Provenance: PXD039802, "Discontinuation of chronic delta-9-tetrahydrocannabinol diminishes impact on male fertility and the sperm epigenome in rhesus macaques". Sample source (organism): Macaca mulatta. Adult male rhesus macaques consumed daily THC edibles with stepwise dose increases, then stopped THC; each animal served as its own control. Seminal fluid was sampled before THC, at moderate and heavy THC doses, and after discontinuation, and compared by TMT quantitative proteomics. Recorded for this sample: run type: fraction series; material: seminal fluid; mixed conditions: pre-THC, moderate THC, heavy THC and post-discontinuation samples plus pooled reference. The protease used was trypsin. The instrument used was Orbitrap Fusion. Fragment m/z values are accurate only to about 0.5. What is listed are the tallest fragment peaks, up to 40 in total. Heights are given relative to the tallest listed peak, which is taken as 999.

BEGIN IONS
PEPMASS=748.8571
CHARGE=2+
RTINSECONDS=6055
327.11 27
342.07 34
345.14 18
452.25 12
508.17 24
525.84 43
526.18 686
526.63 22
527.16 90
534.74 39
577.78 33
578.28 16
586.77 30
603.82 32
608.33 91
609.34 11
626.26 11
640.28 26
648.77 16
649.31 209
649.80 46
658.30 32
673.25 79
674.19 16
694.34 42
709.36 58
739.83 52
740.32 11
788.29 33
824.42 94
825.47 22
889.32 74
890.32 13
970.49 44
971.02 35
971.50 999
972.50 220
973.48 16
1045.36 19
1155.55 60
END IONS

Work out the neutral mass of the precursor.
Using (m/z − 1.00728) × 2, the mass is 1495.700 Da.

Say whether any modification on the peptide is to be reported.
Yes, it is modified: a TMTpro tag on the N-terminus and carbamidomethylation on C9.

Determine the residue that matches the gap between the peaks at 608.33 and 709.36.
Spacing 101.03 -> threonine (T), residue mass 101.05.

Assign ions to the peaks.
342.07 y2; 526.18 y4; 673.25 y5; 788.29 y6; 889.32 y7; 452.25 b1; 608.33 b3; 709.36 b4; 824.42 b5; 971.50 b6; 1155.55 b8; 508.17 y4-H2O; 970.49 y8-H2O; 739.83 prec-H2O++; 609.34 b3 iso1; 674.19 y5 iso1; 825.47 b5 iso1; 890.32 y7 iso1; 972.50 b6 iso1

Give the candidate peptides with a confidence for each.
(+304.21)-FGVTDFPSC(+57.02)Y
Estimated confidence: 99%

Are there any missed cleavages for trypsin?
None.

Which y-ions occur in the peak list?
y2, y4, y5, y6 and y7.